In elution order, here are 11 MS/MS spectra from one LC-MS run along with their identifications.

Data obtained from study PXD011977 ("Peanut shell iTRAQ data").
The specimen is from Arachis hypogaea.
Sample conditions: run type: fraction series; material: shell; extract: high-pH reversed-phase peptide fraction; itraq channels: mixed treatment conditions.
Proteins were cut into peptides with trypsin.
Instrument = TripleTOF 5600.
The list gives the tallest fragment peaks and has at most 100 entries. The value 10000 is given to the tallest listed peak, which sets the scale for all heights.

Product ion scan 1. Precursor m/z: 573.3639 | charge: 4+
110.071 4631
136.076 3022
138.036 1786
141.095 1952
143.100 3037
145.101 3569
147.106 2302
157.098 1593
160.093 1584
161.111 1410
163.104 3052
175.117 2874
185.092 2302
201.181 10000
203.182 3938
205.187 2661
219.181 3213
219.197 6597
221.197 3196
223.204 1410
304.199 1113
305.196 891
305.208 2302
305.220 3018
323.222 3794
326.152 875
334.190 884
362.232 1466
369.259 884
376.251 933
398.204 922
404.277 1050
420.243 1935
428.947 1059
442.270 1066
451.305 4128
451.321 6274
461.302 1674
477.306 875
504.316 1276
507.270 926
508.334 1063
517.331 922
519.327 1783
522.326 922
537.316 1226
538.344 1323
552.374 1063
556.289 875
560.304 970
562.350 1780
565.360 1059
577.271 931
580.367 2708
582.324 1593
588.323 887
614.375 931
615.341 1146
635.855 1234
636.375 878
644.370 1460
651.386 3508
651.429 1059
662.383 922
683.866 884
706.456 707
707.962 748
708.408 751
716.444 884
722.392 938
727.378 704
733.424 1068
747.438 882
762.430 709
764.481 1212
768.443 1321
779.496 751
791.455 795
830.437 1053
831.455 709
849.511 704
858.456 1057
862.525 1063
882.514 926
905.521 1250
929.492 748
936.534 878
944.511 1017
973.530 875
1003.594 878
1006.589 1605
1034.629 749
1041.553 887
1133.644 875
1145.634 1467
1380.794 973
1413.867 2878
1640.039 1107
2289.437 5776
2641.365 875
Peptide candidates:
#1 (itraq8)-K(itraq8)K(itraq8)DEIIAEK(itraq8), probability 90%
PTMs: an iTRAQ 8-plex tag on the N-terminus, an iTRAQ 8-plex tag on K1, an iTRAQ 8-plex tag on K2 and an iTRAQ 8-plex tag on K9 | Bonds covered: 7 of 8 | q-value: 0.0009 | Order not fixed by the main ion series: K2-D3
Assigned peaks:
tag ion: 305.208
b1++: 369.259
b3+++: 428.947
y1: 451.321
y2-H2O: 562.350
y2: 580.367
y3: 651.386
y4-NH3: 747.438
y4: 764.481
y6: 1006.589
b4: 1413.867
b6: 1640.039

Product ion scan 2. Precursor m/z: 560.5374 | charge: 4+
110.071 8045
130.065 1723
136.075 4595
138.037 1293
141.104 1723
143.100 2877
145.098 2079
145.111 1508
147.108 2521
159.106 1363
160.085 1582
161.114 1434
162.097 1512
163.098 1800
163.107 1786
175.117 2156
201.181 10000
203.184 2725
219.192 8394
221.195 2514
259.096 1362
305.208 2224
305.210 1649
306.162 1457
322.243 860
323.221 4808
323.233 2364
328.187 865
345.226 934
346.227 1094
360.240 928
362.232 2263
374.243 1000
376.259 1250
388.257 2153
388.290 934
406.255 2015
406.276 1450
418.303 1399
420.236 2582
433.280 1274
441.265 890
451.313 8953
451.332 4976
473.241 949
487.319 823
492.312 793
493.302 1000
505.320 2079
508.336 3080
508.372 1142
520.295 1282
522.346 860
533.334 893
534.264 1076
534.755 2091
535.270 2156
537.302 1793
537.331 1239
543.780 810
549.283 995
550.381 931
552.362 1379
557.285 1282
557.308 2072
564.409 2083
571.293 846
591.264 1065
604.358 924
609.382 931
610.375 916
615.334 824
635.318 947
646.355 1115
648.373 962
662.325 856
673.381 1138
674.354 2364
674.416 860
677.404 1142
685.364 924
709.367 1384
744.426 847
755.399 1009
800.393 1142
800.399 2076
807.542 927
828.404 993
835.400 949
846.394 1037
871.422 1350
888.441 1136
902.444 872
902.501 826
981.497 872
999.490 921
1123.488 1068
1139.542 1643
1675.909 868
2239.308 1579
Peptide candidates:
#1 (itraq8)-DHQDAQSAINDMTGK(itraq8), probability 99%
PTMs: an iTRAQ 8-plex tag on the N-terminus and an iTRAQ 8-plex tag on K15 | Bonds covered: 9 of 14 | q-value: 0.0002 | Order not fixed by the main ion series: S7-M12
Assigned peaks:
imm. H: 110.071
tag ion: 305.210
b1: 420.236
y1: 451.313
y2: 508.336
b7-H2O++: 534.755
b2: 557.308
y3: 609.382
b3: 685.364
b4: 800.393
b5: 871.422
b6: 999.490
b8-H2O: 1139.542

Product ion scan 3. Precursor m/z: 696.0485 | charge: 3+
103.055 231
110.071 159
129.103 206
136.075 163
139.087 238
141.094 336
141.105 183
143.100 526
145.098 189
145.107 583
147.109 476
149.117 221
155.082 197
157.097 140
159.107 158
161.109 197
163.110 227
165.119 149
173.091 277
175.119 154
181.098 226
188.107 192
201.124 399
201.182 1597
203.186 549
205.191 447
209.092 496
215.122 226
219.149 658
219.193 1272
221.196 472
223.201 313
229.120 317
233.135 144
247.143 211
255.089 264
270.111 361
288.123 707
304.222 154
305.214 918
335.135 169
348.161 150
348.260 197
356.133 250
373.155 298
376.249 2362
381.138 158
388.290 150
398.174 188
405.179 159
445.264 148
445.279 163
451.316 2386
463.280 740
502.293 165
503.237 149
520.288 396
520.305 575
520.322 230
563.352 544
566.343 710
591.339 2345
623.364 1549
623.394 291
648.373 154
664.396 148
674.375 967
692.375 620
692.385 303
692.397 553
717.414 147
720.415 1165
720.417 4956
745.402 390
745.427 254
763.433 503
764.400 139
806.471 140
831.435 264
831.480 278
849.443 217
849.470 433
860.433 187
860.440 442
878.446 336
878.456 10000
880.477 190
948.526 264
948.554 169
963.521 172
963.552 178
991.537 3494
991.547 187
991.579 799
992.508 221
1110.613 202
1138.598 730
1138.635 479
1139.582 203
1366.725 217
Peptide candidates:
#1 (itraq8)-ASGATADLFVEPGDK(itraq8), probability 99%
PTMs: an iTRAQ 8-plex tag on the N-terminus and an iTRAQ 8-plex tag on K15 | Bonds covered: 14 of 14 | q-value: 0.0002 | Order not fixed by the main ion series: none
Assigned peaks:
int. AT-CO: 145.098
int. PG: 155.082
int. AT: 173.091
int. DL-CO: 201.124
int. FV-CO: 219.149
int. DL: 229.120
int. FV: 247.143
tag ion: 305.214
b1: 376.249
y1: 451.316
b2: 463.280
b3-H2O: 502.293
b3: 520.305
y2: 566.343
b4: 591.339
y3: 623.364
a5: 664.396
b5-H2O: 674.375
b5: 692.385
y4: 720.417
b6-H2O: 745.402
b6: 763.433
y5: 849.470
b7-H2O: 860.440
b7: 878.456
y6: 948.526
b8: 991.537
a9: 1110.613
b9: 1138.598
b11: 1366.725

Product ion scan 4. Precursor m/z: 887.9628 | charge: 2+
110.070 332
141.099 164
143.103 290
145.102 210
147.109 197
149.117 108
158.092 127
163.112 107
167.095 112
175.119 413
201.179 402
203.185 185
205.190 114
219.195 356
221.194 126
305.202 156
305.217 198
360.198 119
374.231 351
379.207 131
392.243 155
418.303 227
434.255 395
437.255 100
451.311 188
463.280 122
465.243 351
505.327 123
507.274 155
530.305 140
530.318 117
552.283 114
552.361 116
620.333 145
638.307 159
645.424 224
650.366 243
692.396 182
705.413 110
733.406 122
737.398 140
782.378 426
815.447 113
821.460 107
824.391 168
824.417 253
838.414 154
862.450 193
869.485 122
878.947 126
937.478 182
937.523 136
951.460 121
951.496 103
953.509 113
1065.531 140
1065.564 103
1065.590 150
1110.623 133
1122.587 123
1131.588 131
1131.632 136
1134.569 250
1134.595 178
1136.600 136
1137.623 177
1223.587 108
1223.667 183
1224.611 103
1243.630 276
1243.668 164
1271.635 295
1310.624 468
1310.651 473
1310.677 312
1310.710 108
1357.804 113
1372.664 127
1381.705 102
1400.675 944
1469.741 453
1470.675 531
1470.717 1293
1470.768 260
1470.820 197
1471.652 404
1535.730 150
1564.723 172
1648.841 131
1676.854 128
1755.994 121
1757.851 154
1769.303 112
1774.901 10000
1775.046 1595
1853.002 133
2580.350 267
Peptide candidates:
#1 (itraq8)-C(cam)SSAQLSVMQGFR, probability 90%
PTMs: an iTRAQ 8-plex tag on the N-terminus and carbamidomethylation on C1 | Bonds covered: 11 of 12 | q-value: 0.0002 | Order not fixed by the main ion series: G11-F12
Assigned peaks:
y1-NH3: 158.092
y1: 175.119
tag ion: 305.217
y3: 379.207
a1: 437.255
b1: 465.243
y4: 507.274
b2: 552.283
y5: 638.307
y6: 737.398
y7: 824.417
b5: 838.414
precursor-H2O++: 878.947
y8: 937.478
b6: 951.496
y9: 1065.564
y10: 1136.600
y12: 1310.651
precursor: 1774.901

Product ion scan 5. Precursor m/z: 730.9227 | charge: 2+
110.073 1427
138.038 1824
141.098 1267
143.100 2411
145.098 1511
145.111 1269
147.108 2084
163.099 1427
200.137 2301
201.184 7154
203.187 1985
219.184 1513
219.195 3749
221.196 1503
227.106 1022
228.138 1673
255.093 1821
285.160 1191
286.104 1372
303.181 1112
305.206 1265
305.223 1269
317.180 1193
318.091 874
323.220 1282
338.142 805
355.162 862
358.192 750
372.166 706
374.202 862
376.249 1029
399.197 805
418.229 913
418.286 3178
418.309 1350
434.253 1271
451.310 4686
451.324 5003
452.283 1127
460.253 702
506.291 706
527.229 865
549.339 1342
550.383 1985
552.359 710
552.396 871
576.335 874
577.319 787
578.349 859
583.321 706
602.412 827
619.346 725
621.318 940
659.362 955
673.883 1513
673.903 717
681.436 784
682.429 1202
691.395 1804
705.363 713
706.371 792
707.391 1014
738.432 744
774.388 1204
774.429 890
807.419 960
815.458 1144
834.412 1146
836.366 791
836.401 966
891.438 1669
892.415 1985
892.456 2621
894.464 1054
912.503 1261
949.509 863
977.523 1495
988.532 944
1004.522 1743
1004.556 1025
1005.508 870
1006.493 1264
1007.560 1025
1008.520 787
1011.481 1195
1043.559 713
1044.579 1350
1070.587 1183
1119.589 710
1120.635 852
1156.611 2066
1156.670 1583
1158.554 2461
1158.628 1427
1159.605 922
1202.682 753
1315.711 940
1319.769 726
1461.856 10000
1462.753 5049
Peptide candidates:
#1 (itraq8)-LMSSWTK(itraq8), probability 90%
PTMs: an iTRAQ 8-plex tag on the N-terminus and an iTRAQ 8-plex tag on K7 | Bonds covered: 5 of 6 | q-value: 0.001 | Order not fixed by the main ion series: none
Assigned peaks:
y1: 451.324
b2: 549.339
y2: 552.359
y3: 738.432
y5: 912.503
y6: 1043.559
Probable co-eluting peptide: (itraq8)-EAAEEGLISSSQMVK(itraq8), charge 3, m/z 729.73; its peaks: y2 550.383, b5 834.412, b6 891.438, b7 1004.522, y7 1070.587

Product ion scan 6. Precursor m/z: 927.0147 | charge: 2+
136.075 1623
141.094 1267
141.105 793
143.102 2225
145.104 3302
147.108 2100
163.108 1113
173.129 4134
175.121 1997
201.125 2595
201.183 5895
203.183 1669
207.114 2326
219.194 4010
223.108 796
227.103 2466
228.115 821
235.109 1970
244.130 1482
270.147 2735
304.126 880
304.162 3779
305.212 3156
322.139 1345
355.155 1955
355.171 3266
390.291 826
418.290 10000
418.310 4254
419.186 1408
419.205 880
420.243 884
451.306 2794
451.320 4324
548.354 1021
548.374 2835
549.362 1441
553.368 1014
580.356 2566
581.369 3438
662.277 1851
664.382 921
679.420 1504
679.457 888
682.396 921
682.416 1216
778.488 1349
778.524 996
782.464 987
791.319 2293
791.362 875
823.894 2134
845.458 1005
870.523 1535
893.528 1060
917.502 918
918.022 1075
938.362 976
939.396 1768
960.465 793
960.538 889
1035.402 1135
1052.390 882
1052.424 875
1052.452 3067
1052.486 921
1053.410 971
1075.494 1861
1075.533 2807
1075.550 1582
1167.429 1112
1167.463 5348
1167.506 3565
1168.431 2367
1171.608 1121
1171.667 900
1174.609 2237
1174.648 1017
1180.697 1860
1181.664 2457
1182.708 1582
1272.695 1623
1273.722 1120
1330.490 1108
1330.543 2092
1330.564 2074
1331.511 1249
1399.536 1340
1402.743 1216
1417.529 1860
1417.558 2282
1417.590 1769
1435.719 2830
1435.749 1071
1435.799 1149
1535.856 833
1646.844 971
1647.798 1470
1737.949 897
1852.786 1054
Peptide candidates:
#1 (itraq8)-LYTYDDVVEK(itraq8), probability 99%
PTMs: an iTRAQ 8-plex tag on the N-terminus and an iTRAQ 8-plex tag on K10 | Bonds covered: 9 of 9 | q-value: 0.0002 | Order not fixed by the main ion series: none
Assigned peaks:
imm. Y: 136.075
tag ion: 305.212
b1: 418.290
y1: 451.320
a2: 553.368
y2: 580.356
b2: 581.369
y3: 679.420
b3: 682.416
y4: 778.488
b4: 845.458
y5: 893.528
precursor-H2O++: 918.022
b6: 1075.533
y7: 1171.608
b7: 1174.609
y9: 1435.719

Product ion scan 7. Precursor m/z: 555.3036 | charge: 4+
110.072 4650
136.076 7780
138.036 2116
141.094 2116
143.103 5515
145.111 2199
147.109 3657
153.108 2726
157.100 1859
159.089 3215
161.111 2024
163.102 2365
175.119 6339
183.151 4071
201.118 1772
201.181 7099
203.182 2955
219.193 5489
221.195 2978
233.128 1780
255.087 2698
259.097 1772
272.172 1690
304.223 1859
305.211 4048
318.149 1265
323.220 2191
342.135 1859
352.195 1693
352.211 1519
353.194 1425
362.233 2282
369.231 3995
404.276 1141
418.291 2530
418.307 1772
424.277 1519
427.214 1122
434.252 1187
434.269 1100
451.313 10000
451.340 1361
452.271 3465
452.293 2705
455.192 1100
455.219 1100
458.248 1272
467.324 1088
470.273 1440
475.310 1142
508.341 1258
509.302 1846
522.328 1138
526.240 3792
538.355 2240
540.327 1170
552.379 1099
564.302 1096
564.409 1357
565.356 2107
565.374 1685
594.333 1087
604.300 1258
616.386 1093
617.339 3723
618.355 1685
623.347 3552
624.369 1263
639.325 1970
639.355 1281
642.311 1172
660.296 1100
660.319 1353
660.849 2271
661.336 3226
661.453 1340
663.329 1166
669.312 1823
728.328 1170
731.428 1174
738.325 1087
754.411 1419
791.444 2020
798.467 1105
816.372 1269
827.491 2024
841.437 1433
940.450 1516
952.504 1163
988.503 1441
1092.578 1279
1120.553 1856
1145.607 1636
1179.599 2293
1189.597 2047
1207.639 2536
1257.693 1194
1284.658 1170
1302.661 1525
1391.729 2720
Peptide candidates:
#1 (itraq8)-FPGRDNESLAPIFTPPR, probability 90%
PTMs: an iTRAQ 8-plex tag on the N-terminus | Bonds covered: 9 of 16 | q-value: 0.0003 | Order not fixed by the main ion series: F1-E7, P11-I12
Assigned peaks:
y1: 175.119
y2: 272.172
tag ion: 305.211
y3-NH3: 352.195
y3: 369.231
y4: 470.273
b8++: 604.300
y5: 617.339
b9++: 660.849
y7: 827.491
a7: 1092.578
b7: 1120.553
b8-H2O: 1189.597
b9-H2O: 1302.661
b10: 1391.729

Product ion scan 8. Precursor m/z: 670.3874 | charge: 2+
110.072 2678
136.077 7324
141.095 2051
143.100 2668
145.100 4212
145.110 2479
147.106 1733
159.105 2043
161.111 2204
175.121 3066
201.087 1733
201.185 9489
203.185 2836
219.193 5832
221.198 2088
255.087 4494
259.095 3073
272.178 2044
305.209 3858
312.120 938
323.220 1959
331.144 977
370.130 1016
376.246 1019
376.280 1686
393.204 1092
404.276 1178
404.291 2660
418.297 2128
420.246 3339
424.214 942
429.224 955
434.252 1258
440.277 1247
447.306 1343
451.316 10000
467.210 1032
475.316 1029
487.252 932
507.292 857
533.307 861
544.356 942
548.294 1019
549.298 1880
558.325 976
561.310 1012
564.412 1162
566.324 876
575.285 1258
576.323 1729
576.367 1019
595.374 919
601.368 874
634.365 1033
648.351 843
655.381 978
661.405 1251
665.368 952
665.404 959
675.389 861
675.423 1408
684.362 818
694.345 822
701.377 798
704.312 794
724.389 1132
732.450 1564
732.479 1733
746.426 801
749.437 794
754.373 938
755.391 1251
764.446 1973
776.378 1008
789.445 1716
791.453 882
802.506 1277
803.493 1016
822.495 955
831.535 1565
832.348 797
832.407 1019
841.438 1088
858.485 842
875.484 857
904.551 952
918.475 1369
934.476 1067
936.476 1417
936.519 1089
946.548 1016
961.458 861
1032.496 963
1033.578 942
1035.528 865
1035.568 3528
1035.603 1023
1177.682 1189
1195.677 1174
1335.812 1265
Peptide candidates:
#1 (itraq8)-VGDVFFVPR, probability 90%
PTMs: an iTRAQ 8-plex tag on the N-terminus | Bonds covered: 3 of 8 | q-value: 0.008 | Order not fixed by the main ion series: G2-D3, F5-R9
Assigned peaks:
tag ion: 305.209
a1: 376.280
b1: 404.276
b3: 576.323
y5: 665.368
b4: 675.389
y8-H2O: 918.475
y8: 936.476

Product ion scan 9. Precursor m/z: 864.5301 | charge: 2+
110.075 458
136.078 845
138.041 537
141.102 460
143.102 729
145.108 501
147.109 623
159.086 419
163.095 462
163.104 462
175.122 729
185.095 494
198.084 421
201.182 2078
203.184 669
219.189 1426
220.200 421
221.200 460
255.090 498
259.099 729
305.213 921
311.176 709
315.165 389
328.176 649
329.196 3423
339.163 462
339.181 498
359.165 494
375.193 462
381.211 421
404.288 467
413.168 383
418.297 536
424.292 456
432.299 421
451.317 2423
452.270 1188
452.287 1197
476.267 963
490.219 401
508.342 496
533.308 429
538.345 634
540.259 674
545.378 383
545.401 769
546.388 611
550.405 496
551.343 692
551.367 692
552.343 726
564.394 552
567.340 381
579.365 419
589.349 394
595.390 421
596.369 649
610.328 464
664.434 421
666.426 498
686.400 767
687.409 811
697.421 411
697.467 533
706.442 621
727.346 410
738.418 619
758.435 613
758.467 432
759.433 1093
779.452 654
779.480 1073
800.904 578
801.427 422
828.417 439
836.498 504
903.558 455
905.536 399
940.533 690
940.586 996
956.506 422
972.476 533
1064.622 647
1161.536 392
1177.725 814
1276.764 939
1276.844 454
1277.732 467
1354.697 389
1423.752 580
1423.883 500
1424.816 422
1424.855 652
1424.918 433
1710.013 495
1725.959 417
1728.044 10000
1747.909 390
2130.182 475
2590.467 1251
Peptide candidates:
#1 (itraq8)-FVIDIGNTLK(itraq8), probability 99%
PTMs: an iTRAQ 8-plex tag on the N-terminus and an iTRAQ 8-plex tag on K10 | Bonds covered: 8 of 9 | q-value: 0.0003 | Order not fixed by the main ion series: N7-T8
Assigned peaks:
a1: 424.292
y1: 451.317
b1: 452.287
y2-H2O: 546.388
b2: 551.343
y2: 564.394
y8++: 589.349
b3: 664.434
b4: 779.452
y4: 779.480
y5: 836.498
y7: 1064.622
y8: 1177.725
y9: 1276.764
b9: 1277.732
precursor: 1728.044

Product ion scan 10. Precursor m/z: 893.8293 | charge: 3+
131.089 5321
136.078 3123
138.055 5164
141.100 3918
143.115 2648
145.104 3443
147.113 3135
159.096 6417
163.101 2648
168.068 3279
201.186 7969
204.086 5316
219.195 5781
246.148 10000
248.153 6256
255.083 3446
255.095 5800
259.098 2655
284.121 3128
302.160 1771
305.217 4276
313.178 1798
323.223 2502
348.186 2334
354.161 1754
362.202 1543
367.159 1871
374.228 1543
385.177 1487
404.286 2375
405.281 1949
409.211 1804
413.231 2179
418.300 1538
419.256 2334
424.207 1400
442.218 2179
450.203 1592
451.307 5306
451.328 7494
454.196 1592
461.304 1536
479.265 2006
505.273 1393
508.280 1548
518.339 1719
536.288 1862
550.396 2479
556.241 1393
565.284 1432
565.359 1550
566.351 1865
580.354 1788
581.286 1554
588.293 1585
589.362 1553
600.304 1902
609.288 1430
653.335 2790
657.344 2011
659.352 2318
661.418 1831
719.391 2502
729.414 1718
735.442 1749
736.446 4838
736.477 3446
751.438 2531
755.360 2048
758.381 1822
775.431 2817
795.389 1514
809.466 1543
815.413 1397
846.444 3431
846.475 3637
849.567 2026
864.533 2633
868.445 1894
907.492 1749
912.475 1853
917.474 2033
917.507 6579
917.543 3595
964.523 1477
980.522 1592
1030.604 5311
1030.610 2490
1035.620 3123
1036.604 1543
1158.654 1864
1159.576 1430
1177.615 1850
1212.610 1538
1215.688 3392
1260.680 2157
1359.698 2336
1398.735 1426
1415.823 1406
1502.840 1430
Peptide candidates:
#1 (itraq8)-VNAEGAALQGSGWVWLGLDK(itraq8), probability 99%
PTMs: an iTRAQ 8-plex tag on the N-terminus and an iTRAQ 8-plex tag on K20 | Bonds covered: 13 of 19 | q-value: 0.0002 | Order not fixed by the main ion series: N2-A3, E4-G5, S11-G12, W13-V14, W15-L16, G17-L18
Assigned peaks:
tag ion: 305.217
b1: 404.286
y1: 451.328
y2: 566.351
b3: 589.362
y3-H2O: 661.418
y4: 736.446
b5: 775.431
b6: 846.475
b7: 917.507
b8: 1030.604
y6: 1035.620
b9: 1158.654
b10: 1215.688
b12: 1359.698

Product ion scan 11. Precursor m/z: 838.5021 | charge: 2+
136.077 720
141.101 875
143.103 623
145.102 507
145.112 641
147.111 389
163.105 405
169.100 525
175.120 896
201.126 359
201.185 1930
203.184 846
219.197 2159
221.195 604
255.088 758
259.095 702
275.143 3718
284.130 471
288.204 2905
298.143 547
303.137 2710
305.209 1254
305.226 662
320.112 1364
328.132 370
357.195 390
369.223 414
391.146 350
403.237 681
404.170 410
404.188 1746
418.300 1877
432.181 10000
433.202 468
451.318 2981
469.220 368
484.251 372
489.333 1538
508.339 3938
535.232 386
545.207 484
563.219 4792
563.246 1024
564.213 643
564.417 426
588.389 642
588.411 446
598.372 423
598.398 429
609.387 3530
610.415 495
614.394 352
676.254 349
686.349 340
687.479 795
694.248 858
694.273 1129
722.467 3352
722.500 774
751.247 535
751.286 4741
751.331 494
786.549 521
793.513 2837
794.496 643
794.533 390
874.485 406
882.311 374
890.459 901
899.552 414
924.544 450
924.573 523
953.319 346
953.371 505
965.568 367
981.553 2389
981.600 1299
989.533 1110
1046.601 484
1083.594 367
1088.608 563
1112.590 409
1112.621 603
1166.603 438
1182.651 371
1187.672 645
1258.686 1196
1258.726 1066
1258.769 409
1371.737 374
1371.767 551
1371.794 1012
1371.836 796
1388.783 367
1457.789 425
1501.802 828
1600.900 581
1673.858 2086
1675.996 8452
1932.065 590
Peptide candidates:
#1 (itraq8)-IAVVVGTITDDIR, probability 90%
PTMs: an iTRAQ 8-plex tag on the N-terminus | Bonds covered: 8 of 12 | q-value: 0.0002 | Order not fixed by the main ion series: G6-D10
Assigned peaks:
y1: 175.120
y2: 288.204
y3: 403.237
b1: 418.300
b2: 489.333
b3: 588.411
b4: 687.479
b5: 786.549
y8: 890.459
y9: 989.533
y10: 1088.608
y11: 1187.672
y12: 1258.686
b11: 1388.783
precursor: 1675.996